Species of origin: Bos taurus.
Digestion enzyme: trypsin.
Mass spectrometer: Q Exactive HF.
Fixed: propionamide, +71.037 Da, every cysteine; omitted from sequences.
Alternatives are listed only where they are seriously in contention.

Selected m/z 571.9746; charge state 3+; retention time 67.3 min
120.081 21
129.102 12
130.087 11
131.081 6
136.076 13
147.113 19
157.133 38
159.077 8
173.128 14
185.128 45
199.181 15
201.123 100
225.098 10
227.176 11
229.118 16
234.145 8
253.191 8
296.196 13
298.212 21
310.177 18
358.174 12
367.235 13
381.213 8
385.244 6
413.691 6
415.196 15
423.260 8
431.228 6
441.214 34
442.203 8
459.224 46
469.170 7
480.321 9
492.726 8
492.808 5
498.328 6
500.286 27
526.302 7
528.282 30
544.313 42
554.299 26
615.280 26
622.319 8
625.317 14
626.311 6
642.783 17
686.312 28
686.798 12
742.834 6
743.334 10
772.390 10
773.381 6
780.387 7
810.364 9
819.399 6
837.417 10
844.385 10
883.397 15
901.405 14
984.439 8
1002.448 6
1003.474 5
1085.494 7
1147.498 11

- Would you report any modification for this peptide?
  Yes, this peptide has oxidation on M14.

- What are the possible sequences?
  LAILSLTTGGTASM(ox)FSK (prob. 98%)

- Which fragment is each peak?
  120.081,immonium F
129.102,y1-H2O
130.087,y1-NH3
147.113,y1
157.133,a2
185.128,b2
234.145,y2
298.212,b3
381.213,y3
385.244,int AILS
413.691,y8-H2O^2+
442.203,y9-H2O^2+
480.321,b5-H2O
492.726,y10-H2O^2+
498.328,b5
615.280,y5
622.319,y6-CH4SO
686.312,y6
780.387,y8-CH4SO
844.385,y8
883.397,y9-H2O
901.405,y9
984.439,y10-H2O
1002.448,y10
1085.494,y11-H2O
Probable co-eluting peptide: DLISHDEMFSDIYK (3+, m/z 571.60): b2 229.118, y2 310.177, y3 423.260, y5 625.317, y6 772.390, b7 810.364, y9 1147.498